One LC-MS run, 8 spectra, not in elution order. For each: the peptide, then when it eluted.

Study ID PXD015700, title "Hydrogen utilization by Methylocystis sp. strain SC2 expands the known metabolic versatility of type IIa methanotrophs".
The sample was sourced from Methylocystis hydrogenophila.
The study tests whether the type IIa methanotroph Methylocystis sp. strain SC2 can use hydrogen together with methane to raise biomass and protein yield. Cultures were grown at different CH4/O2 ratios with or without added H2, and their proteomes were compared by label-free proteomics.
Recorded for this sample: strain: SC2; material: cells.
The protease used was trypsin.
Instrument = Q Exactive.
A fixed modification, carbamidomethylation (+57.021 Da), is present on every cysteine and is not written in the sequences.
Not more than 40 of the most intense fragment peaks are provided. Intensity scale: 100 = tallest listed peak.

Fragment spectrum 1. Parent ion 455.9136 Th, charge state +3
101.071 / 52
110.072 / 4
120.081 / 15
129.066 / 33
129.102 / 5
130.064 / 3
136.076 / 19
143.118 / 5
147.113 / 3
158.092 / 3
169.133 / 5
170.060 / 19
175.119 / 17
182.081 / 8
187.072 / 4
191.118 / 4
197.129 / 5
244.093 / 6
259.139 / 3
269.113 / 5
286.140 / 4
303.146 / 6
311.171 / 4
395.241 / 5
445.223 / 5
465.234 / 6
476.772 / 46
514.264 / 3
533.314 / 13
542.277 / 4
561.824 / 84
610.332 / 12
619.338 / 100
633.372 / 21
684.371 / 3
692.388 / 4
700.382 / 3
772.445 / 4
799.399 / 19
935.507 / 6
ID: GADGLYRPFLTR
Probability correct: 99%
Next best: -
Ions assigned: a2 = 101.071, imm. F = 120.081, b2 = 129.066, imm. Y = 136.076, y1-NH3 = 158.092, y1 = 175.119, AD internal = 187.072, b3 = 244.093, y2-NH3 = 259.139, DGL internal = 286.140, y6(2+) = 395.241, y7(2+) = 476.772, y8(2+) = 533.314, y9(2+) = 561.824, y10-H2O(2+) = 610.332, y10(2+) = 619.338, y5 = 633.372, y6-NH3 = 772.445, y7-NH3 = 935.507
Recorded at 61.9 min

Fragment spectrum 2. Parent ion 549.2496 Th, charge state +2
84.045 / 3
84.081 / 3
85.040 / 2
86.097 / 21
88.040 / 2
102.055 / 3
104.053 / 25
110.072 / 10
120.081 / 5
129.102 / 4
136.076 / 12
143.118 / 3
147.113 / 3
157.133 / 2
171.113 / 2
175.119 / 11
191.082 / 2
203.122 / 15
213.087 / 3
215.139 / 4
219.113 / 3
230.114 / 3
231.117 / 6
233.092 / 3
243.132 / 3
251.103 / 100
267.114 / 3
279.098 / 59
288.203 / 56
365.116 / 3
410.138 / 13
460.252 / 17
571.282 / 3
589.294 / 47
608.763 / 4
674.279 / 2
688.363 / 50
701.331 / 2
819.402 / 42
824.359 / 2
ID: DYMVEGDLR
Probability correct: 99%
Next best: -
Ions assigned: imm. E-H2O = 84.045, imm. L/I = 86.097, a1 = 88.040, imm. E = 102.055, imm. M = 104.053, imm. Y = 136.076, y1 = 175.119, MV-CO internal = 203.122, MV internal = 231.117, a2 = 251.103, b2 = 279.098, y2 = 288.203, b3 = 410.138, y4 = 460.252, y5-H2O = 571.282, y5 = 589.294, y6 = 688.363, y7 = 819.402
Recorded at 50.0 min

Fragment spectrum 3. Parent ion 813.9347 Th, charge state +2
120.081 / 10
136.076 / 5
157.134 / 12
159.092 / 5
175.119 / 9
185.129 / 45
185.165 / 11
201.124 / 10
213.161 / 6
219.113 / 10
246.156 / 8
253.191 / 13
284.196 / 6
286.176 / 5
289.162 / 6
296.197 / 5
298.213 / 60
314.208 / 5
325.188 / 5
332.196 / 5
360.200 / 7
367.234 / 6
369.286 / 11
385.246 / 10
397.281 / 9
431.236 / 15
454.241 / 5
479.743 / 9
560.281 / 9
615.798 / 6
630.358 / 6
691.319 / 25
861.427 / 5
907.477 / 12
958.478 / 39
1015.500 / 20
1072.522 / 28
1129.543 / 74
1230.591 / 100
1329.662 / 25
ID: LAIVTGGGPGIMEAANR
Probability correct: 99%
Next best: -
Ions assigned: a2 = 157.134, y1 = 175.119, b2 = 185.129, IV-CO internal = 185.165, VT internal = 201.124, IV internal = 213.161, AIV internal = 284.196, y2 = 289.162, IVT-H2O internal = 296.197, b3 = 298.213, IVT internal = 314.208, GPGI internal = 325.188, y3 = 360.200, a4 = 369.286, AIVT internal = 385.246, b4 = 397.281, y4 = 431.236, y9(2+) = 479.743, y5 = 560.281, y13(2+) = 615.798, y6 = 691.319, y8 = 861.427, y9 = 958.478, y10 = 1015.500, y11 = 1072.522, y12 = 1129.543, y13 = 1230.591, y14 = 1329.662
Recorded at 71.6 min

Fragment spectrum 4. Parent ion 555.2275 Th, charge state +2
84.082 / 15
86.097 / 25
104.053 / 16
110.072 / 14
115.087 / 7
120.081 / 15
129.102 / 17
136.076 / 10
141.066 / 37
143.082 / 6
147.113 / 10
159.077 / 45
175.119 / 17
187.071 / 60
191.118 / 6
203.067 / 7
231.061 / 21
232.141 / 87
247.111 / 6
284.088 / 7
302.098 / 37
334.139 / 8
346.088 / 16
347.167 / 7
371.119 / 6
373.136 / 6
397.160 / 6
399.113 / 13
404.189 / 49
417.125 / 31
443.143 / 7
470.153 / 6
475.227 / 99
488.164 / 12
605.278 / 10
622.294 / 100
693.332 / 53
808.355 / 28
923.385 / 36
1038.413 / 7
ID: ADDDAFAGDGR
Probability correct: 99%
Next best: -
Ions assigned: imm. F = 120.081, a2 = 159.077, y1 = 175.119, b2 = 187.071, DD-CO internal = 203.067, DD internal = 231.061, y2 = 232.141, b3-H2O = 284.088, b3 = 302.098, DAF internal = 334.139, DDD internal = 346.088, y3 = 347.167, b4-H2O = 399.113, y4 = 404.189, b4 = 417.125, b5-H2O = 470.153, y5 = 475.227, b5 = 488.164, y6 = 622.294, y7 = 693.332, y8 = 808.355, y9 = 923.385, y10 = 1038.413
Recorded at 24.2 min

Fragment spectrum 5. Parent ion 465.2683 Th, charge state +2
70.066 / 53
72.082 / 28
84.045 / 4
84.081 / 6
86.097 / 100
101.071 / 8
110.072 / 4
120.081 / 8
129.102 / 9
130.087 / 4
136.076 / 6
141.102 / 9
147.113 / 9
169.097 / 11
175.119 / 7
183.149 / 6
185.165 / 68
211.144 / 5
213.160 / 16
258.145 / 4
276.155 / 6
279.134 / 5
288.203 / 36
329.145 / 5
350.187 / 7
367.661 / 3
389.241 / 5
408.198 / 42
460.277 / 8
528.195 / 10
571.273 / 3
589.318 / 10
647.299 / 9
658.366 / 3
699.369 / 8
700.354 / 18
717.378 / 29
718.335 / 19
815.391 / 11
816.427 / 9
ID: LVQEALEK
Probability correct: 99%
Next best: -
Ions assigned: imm. V = 72.082, imm. E-H2O = 84.045, imm. K-NH3 = 84.081, imm. L/I = 86.097, imm. Q = 101.071, y1-H2O = 129.102, y1-NH3 = 130.087, y1 = 147.113, a2 = 185.165, b2 = 213.160, y2-H2O = 258.145, y2 = 276.155, QEA internal = 329.145, y6-H2O(2+) = 350.187, y3 = 389.241, y4 = 460.277, y5 = 589.318, y6-H2O = 699.369, y6-NH3 = 700.354, y6 = 717.378
Recorded at 31.0 min

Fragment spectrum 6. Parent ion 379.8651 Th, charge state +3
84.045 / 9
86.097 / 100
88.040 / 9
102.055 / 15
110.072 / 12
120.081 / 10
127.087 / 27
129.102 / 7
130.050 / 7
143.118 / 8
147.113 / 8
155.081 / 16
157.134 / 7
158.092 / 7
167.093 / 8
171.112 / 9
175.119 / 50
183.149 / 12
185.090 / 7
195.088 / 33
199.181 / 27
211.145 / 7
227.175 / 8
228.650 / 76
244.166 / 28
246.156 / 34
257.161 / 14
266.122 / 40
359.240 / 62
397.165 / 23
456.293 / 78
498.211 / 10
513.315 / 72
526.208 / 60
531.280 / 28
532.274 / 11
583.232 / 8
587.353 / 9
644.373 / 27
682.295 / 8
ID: GHAMEVGPLAR
Probability correct: 99%
Next best: -
Ions assigned: imm. E-H2O = 84.045, imm. L/I = 86.097, imm. E = 102.055, imm. H = 110.072, GP-CO internal = 127.087, GP internal = 155.081, y1-NH3 = 158.092, a2 = 167.093, y1 = 175.119, PL-CO internal = 183.149, b2 = 195.088, PL internal = 211.145, y4(2+) = 228.650, y2 = 246.156, y5(2+) = 257.161, b3 = 266.122, y3 = 359.240, b4 = 397.165, y4 = 456.293, a5 = 498.211, y5 = 513.315, b5 = 526.208, y10-NH3(2+) = 532.274, b7 = 682.295
Recorded at 37.9 min

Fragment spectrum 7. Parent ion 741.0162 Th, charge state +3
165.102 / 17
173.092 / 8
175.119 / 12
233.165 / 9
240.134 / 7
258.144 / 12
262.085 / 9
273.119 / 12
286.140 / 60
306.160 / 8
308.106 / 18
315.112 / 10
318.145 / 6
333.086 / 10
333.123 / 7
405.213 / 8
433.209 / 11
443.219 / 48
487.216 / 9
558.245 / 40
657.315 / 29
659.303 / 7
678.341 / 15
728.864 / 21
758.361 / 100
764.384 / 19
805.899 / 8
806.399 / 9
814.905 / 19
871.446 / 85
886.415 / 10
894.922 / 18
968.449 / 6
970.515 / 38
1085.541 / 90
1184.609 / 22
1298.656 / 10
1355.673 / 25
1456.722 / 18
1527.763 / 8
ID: GDIFCTATGNVDVITVDHMR
Probability correct: 99%
Next best: -
Ions assigned: TA internal = 173.092, y1 = 175.119, a3 = 258.144, CT internal = 262.085, TGN internal = 273.119, b3 = 286.140, y2 = 306.160, FC internal = 308.106, CTA-H2O internal = 315.112, CTA internal = 333.123, a4 = 405.213, b4 = 433.209, y3 = 443.219, y4 = 558.245, y5 = 657.315, y12(2+) = 678.341, y13(2+) = 728.864, y6 = 758.361, y14(2+) = 764.384, y15-H2O(2+) = 805.899, y15-NH3(2+) = 806.399, y15(2+) = 814.905, y7 = 871.446, y16-NH3(2+) = 886.415, y16(2+) = 894.922, y17(2+) = 968.449, y8 = 970.515, y9 = 1085.541, y10 = 1184.609, y11 = 1298.656, y12 = 1355.673, y13 = 1456.722, y14 = 1527.763
Recorded at 80.7 min

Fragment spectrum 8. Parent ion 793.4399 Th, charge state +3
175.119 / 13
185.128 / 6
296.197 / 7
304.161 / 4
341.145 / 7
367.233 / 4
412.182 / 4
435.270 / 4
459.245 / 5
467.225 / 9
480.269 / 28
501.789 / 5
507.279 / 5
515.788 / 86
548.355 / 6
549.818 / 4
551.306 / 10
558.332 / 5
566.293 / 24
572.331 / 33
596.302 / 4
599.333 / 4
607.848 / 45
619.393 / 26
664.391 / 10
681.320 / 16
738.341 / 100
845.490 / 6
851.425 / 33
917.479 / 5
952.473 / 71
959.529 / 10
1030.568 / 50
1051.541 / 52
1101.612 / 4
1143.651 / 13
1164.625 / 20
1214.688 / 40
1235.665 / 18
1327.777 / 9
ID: LALHLAPENALAIVTLGDVYER
Probability correct: 99%
Next best: -
Ions assigned: y1 = 175.119, b2 = 185.128, y2 = 304.161, PEN internal = 341.145, APEN internal = 412.182, b4 = 435.270, y3 = 467.225, b9(2+) = 480.269, b10-NH3(2+) = 507.279, b10(2+) = 515.788, b5 = 548.355, y4 = 566.293, b11(2+) = 572.331, PENALA internal = 596.302, b12-NH3(2+) = 599.333, b12(2+) = 607.848, b6 = 619.393, b13(2+) = 664.391, y5 = 681.320, y6 = 738.341, b8 = 845.490, y7 = 851.425, y8 = 952.473, b9 = 959.529, b10 = 1030.568, y9 = 1051.541, b11 = 1143.651, y10 = 1164.625, b12 = 1214.688, y11 = 1235.665, b13 = 1327.777
Recorded at 111.7 min